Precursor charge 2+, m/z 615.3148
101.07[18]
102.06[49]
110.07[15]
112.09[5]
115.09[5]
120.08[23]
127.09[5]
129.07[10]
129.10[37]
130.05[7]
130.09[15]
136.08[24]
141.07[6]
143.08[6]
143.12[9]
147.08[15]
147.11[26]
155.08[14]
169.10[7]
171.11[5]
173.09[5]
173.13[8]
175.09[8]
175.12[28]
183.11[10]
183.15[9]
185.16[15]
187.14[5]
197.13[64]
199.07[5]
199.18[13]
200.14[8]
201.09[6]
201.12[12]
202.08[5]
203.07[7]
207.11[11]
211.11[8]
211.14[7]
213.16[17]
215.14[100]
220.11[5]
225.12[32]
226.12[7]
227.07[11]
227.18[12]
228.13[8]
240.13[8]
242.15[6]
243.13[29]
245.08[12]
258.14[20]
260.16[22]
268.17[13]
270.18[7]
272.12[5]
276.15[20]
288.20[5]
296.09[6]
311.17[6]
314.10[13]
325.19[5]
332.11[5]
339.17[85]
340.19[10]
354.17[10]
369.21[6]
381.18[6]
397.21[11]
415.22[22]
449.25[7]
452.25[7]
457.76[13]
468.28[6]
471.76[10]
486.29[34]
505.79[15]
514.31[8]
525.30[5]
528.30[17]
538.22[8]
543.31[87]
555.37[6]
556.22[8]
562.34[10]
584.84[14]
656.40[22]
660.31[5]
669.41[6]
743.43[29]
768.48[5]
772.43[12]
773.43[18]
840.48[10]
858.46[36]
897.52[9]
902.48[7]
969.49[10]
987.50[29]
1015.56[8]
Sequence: ELEDSLGPLEK
Probability correct: 0.99
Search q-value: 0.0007
Protein match: Nuclear pore glycoprotein p62 (Nup62, Q7JXF5)
Protein positions: 284-294
Protein's organism: Drosophila melanogaster
Precursor neutral mass: 1228.615 Da
Fragment matches: [(147.11, "y1"), (276.15, "y2"), (486.29, "y4"), (543.31, "y5"), (656.40, "y6"), (743.43, "y7"), (858.46, "y8"), (987.50, "y9"), (243.13, "b2"), (129.10, "y1-H2O"), (130.09, "y1-NH3"), (258.14, "y2-H2O"), (468.28, "y4-H2O"), (525.30, "y5-H2O"), (969.49, "y9-H2O"), (225.12, "b2-H2O"), (354.17, "b3-H2O"), (556.22, "b5-H2O"), (102.06, "a1"), (215.14, "a2"), (268.17, "internal LGP"), (314.10, "internal EDS-H2O"), (332.11, "internal EDS"), (340.19, "internal PLE"), (397.21, "internal GPLE")]

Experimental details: Material from Drosophila melanogaster was analysed. Proteolysis was carried out with trypsin. Instrument used: Q Exactive. Fragmentation used: HCD.